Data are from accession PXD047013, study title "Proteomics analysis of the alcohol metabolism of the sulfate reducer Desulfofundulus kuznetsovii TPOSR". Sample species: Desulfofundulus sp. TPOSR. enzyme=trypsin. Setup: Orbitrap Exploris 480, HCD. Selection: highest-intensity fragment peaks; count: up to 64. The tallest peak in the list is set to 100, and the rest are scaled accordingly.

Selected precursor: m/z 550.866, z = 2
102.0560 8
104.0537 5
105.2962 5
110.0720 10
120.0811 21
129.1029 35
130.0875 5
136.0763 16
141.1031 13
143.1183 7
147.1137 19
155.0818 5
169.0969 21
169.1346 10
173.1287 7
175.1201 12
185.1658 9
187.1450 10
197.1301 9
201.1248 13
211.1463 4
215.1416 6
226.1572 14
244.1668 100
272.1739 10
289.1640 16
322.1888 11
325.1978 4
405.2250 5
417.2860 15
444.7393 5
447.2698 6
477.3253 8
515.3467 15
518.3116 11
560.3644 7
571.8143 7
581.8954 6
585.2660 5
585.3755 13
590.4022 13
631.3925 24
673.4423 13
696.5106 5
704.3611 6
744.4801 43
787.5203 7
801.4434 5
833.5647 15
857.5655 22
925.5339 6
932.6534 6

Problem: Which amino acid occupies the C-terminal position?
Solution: Residue: lysine (K).

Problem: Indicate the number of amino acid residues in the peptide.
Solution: Its length is 10 residues.

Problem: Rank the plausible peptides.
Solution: APVHLLLIPK
Certainty: almost certain

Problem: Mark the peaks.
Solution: {"y1": 147.1137, "y2": 244.1668, "y6": 696.5106, "y7": 833.5647, "y7^2": 417.2860, "y9^2": 515.3467, "b2": 169.0969, "b4": 405.2250, "b5": 518.3116, "b6": 631.3925, "b7": 744.4801, "b8": 857.5655, "y1-H2O": 129.1029, "y1-NH3": 130.0875, "y2-H2O": 226.1572, "a2": 141.1031, "internal PV-CO": 169.1346, "internal PV": 197.1301, "internal IP": 211.1463, "internal PVHLLL": 673.4423, "immonium H": 110.0720}